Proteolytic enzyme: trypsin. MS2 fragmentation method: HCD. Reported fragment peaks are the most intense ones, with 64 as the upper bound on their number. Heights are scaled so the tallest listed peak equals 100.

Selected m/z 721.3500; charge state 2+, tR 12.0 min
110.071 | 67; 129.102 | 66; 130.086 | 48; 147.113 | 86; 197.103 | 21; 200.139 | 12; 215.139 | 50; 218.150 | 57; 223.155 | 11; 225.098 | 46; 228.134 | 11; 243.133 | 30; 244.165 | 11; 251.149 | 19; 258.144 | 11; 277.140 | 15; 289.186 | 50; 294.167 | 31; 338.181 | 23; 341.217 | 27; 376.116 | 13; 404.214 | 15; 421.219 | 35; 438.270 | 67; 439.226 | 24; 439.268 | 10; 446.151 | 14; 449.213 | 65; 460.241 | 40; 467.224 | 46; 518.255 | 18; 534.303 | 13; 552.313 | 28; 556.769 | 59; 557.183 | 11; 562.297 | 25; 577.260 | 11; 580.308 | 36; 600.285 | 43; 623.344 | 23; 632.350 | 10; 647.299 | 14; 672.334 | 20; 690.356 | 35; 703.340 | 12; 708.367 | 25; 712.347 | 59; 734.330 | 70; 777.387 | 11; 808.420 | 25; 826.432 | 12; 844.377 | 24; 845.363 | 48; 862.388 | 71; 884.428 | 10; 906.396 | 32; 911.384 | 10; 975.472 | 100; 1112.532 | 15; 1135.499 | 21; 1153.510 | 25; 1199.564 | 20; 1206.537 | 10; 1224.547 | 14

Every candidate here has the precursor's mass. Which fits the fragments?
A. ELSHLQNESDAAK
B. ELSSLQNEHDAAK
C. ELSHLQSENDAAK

Which one? C, ELSHLQSENDAAK. Tally of matched b and y ions: 18 for A, 12 for B and 20 for C.

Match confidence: almost certain
Fragment annotation: y9 975.472; y1 147.113; y8 862.388; y7 734.330; H immonium 110.071; y1-H2O 129.102; b4-H2O 449.213; p-H2O 2+ 712.347; y10 2+ 556.769; y2 218.150; y3 289.186; a2 215.139; y8-NH3 845.363; y1-NH3 130.086; b4 467.224; internal-SH 225.098; y11 2+ 600.285; b5 580.308; b6-H2O 690.356; b2 243.133; a5 552.313; b6 708.367; b5-H2O 562.297; b10 1153.510; y8-H2O 844.377; a4 439.226; internal-LSH 338.181; internal-SH-CO 197.103; b10-H2O 1135.499; y11 1199.564; internal-HL 251.149; y5 518.255; y10 1112.532; y4 404.214; y6 647.299; b11 1224.547; internal-SEND 446.151; y2-H2O 200.139; b10 2+ 577.260; internal-HL-CO 223.155; b7-H2O 777.387; b11-H2O 1206.537